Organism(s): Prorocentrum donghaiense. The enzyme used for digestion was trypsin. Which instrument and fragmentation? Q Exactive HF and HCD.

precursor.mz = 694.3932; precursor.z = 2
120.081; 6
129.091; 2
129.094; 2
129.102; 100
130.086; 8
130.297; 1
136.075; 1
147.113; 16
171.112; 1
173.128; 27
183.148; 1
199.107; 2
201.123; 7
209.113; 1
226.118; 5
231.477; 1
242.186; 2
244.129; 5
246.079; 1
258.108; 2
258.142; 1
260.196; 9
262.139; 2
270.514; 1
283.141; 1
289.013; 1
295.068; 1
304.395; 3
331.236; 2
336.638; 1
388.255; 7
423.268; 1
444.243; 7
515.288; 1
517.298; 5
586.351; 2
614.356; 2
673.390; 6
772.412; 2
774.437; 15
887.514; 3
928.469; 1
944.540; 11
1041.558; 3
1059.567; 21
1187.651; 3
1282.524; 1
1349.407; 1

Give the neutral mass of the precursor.
Neutral mass: 1386.772 Da; formula: (m/z − 1.00728) × 2.

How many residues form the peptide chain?
The peptide has 14 residues.

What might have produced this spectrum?
- SLKDGISGVEAALK	99%

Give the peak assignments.
129.102 -> y1-H2O | 173.128 -> a2 | 1059.567 -> y11 | 147.113 -> y1 | 774.437 -> y8 | 944.540 -> y10 | 260.196 -> y2 | 130.086 -> y1-NH3 | 444.243 -> b4 | 201.123 -> b2 | 244.129 -> int. KD | 1187.651 -> y12 | 887.514 -> y9 | 1041.558 -> y11-H2O | 242.186 -> y2-H2O | 614.356 -> b6 | 331.236 -> y3 | 171.112 -> int. GI

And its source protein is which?
Uncharacterized protein (PCOR1329_LOCUS41944, A0ABN9TTR1, Prorocentrum cordatum), residues 560 to 573.

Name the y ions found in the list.
y1, y2, y3, y8, y9, y10, y11 and y12.